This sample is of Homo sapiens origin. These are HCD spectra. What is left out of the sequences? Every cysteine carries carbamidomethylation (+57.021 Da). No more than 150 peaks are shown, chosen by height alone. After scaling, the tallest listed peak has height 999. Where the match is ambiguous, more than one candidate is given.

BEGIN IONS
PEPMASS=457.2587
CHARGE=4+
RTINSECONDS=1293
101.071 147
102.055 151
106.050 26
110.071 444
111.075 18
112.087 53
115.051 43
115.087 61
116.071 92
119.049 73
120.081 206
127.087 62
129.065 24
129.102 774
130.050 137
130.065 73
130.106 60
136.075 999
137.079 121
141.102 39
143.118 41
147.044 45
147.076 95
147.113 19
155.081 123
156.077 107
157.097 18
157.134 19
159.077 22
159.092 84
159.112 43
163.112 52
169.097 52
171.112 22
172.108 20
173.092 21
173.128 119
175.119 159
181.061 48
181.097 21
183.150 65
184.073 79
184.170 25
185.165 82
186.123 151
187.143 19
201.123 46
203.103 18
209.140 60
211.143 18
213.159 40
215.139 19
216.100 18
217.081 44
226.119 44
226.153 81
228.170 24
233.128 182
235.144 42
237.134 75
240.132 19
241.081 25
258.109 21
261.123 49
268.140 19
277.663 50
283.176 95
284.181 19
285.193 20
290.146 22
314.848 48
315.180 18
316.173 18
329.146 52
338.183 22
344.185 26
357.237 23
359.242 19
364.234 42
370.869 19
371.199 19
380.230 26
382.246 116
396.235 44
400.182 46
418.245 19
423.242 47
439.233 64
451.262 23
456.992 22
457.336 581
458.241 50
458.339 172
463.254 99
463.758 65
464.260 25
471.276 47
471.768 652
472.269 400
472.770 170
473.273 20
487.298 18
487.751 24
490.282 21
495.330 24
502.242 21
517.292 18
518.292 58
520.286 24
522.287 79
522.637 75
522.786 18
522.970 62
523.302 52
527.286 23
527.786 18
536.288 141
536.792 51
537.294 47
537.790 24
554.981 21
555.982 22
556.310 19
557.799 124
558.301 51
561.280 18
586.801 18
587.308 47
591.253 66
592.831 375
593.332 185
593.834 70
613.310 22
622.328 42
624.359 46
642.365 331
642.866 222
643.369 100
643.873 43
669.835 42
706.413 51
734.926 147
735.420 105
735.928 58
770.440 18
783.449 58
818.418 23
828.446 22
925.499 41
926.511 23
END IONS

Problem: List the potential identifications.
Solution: YPPGKVIEPGCVRVVR
Confidence: 99%

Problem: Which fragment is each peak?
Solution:
175.119 y1
423.242 y7²⁺
471.768 y8²⁺
314.848 y8³⁺
536.288 y9²⁺
592.831 y10²⁺
706.413 y12²⁺
471.276 y12³⁺
734.926 y13²⁺
490.282 y13³⁺
783.449 y14²⁺
522.637 y14³⁺
554.981 y15³⁺
261.123 b2
642.365 b6
828.446 y7-NH3
925.499 y8-NH3
463.254 y8-NH3²⁺
527.286 y9-H2O²⁺
233.128 a2
283.176 PGK internal
285.193 GKV internal
380.230 PPGK internal
382.246 PGKV internal
495.330 PGKVI internal
102.055 immonium E
112.087 immonium R-NH3
136.075 immonium Y
137.079 immonium Y+i
284.181 PGK internal+i
315.180 y8³⁺+i
463.758 y8-NH3²⁺+i
464.260 y8-NH3²⁺+2i
472.269 y8²⁺+i
472.770 y8²⁺+2i
473.273 y8²⁺+3i
522.970 y14³⁺+i
523.302 y14³⁺+2i
527.786 y9-H2O²⁺+i
536.792 y9²⁺+i
537.294 y9²⁺+2i
593.332 y10²⁺+i
593.834 y10²⁺+2i
643.369 b6+i